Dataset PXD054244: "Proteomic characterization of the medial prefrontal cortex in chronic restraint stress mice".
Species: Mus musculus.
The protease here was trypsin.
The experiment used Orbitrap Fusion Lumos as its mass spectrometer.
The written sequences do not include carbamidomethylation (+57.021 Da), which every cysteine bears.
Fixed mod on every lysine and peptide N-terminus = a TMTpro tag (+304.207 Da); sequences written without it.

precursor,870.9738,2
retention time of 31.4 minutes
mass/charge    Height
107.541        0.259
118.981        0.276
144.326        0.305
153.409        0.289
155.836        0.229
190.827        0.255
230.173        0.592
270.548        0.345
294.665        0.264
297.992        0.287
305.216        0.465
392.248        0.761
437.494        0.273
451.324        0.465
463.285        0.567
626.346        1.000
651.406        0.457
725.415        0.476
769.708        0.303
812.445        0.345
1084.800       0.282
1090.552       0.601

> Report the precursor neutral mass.
1739.933 Da; that is (m/z − 1.00728) times 2.

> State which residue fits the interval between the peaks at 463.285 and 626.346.
Gap: 163.061 | Match: tyrosine (Y) | Residue mass: 163.063

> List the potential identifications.
SAYVSYDAEK 0.99

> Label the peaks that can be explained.
305.216 cleaved tag, 392.248 b1, 451.324 y1, 463.285 b2, 626.346 b3, 651.406 y3, 725.415 b4, 812.445 b5, 1090.552 b7

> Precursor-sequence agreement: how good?
The m/z calculates to 870.9686, so the error is +5.9 ppm.

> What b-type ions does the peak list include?
b1, b2, b3, b4, b5 and b7.